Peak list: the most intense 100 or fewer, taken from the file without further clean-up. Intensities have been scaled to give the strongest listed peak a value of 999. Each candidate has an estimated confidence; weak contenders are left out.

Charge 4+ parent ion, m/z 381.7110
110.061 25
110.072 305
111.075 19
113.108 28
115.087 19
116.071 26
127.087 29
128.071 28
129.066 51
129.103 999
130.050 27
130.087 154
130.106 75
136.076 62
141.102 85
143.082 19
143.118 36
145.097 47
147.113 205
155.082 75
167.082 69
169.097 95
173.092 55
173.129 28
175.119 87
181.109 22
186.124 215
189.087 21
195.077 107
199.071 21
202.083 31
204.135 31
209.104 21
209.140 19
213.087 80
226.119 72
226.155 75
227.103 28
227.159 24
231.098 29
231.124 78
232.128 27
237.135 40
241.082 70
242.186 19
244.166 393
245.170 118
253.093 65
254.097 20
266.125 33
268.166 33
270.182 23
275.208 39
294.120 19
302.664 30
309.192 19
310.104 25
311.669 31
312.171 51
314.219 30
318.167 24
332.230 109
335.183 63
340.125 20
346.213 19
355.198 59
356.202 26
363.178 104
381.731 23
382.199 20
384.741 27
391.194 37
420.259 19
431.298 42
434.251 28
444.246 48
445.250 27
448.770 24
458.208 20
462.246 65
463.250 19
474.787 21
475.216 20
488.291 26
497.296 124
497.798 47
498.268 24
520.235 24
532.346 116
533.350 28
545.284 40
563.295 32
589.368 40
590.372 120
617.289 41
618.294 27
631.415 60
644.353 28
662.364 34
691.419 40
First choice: EESGKPGAHVTVK[+57.0215]K
Confidence in the match: 75%
Observed mass: 1522.815 Da
Fragment annotation: y1-H2O = 129.103 | Imm-H = 110.072 | y1 = 147.113 | y1-NH3 = 130.087 | y9++ = 497.296 | y4 = 532.346 | y2 = 332.230 | PGAH internal = 363.178 | y1-H2O iso1 = 130.106 | PGA internal = 226.119 | b2-H2O = 241.082 | PGAHV internal = 462.246 | y5 = 631.415 | y9++ iso1 = 497.798 | y3 = 431.298 | b5++ = 266.125 | PGAHVT internal = 563.295 | y2-H2O = 314.219 | a2 = 231.098 | y4 iso1 = 533.350 | y6++ = 384.741 | y9-H2O++ = 488.291 | y8++ = 448.770 | Imm-H iso1 = 111.075 | y7++ = 420.259 | PGAHV internal iso1 = 463.250

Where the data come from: organism=Mus musculus. The enzyme used for digestion was trypsin. Data were collected with HCD fragmentation on Q Exactive HF.